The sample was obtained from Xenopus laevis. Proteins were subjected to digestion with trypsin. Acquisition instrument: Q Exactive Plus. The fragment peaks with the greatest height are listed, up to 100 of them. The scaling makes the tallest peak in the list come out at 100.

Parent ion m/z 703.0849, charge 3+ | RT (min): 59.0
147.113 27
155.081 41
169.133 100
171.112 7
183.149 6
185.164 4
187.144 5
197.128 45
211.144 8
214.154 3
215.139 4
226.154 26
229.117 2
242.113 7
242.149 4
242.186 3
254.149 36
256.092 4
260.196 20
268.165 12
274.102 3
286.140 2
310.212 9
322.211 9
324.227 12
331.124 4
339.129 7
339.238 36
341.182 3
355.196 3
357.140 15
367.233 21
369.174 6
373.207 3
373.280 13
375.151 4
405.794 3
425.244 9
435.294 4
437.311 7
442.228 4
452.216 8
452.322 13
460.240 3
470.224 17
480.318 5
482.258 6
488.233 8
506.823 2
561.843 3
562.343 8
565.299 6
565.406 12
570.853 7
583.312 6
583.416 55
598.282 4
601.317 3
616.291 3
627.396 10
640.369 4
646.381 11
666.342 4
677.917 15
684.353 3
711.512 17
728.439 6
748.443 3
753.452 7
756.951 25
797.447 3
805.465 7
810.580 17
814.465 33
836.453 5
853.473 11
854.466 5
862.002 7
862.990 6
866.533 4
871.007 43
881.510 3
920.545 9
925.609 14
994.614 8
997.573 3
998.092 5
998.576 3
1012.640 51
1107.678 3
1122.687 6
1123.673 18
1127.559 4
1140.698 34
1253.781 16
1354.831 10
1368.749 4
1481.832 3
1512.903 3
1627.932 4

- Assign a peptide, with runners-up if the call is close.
  IGPVLDGTTLQSDVKPILLK
Estimated confidence: confident, 99%
Other possibilities: none close

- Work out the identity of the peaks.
  y1 = 147.113, int(GP) = 155.081, int(PV-28) = 169.133, b2 = 171.112, int(PI-28) = 183.149, y3^2 = 187.144, int(PV) = 197.128, int(PI) = 211.144, int(LQ-28) = 214.154, int(TL) = 215.139, int(KP) = 226.154, int(LD) = 229.117, int(LQ) = 242.149, y2-18 = 242.186, int(GPV) = 254.149, int(DGT-18) = 256.092, y2 = 260.196, b3 = 268.165, int(DGT) = 274.102, int(LDG) = 286.140, int(PVL) = 310.212, int(PIL) = 324.227, int(QSD) = 331.124, a4 = 339.238, b4 = 367.233, int(GTTL) = 373.207, y3 = 373.280, int(DGTT) = 375.151, y7^2 = 405.794, int(PILL) = 437.311, a5 = 452.322, b5 = 480.318, int(PVLDG) = 482.258, y9^2 = 506.823, y10-18^2 = 561.843, y10-17^2 = 562.343, y10^2 = 570.853, y5 = 583.416, y11^2 = 627.396, y18^3 = 646.381, y12^2 = 677.917, y6 = 711.512, y13^2 = 728.439, y14-17^2 = 748.443, y14^2 = 756.951, y15-18^2 = 805.465, y7 = 810.580, y15^2 = 814.465, b9-18 = 836.453, b9 = 854.466, y16-18^2 = 862.002, y16^2 = 871.007, y17^2 = 920.545, y8 = 925.609, y19^2 = 997.573, y9 = 1012.640, y10-18 = 1122.687, y10-17 = 1123.673, y10 = 1140.698, y11 = 1253.781, y12 = 1354.831, y14 = 1512.903, y15 = 1627.932